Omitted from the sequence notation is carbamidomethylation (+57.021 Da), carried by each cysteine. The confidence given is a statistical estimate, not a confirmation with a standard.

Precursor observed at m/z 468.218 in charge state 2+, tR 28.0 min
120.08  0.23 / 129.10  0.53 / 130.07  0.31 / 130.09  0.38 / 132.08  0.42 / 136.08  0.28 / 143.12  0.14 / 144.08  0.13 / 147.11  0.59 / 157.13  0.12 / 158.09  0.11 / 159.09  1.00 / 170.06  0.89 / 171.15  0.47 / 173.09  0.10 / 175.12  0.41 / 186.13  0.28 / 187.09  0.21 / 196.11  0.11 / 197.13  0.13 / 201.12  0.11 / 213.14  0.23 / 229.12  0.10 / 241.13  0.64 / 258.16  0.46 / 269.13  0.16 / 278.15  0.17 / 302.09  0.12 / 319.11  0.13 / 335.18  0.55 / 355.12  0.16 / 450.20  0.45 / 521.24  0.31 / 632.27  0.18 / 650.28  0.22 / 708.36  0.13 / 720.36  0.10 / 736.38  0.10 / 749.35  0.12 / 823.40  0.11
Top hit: WVEAN(+0.98)GMK
How sure: very high, 99%
PTMs: deamidation on N5
Elemental formula: C41H62N10O13S
Bonds covered: 7 of 7
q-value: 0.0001
Source protein: Hydrolase (PMI0600, B4ESU0)
Protein positions: 207-214
Observed mass: 934.421 Da
Order taken from the database: none
Assignments:
147.11  y1
278.15  y2
335.18  y3
450.20  y4
521.24  y5
650.28  y6
749.35  y7
129.10  y1-18
130.09  y1-17
632.27  y6-18
258.16  a2
159.09  immonium W

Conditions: Organisms in this study: Candida albicans and Proteus mirabilis HI4320. Conditions of this sample: strain: HI4320; medium: KBM cell culture medium; treatment: none (unconditioned medium); time: 5 h. Digestion protease: trypsin. MS/MS acquired on Q Exactive HF.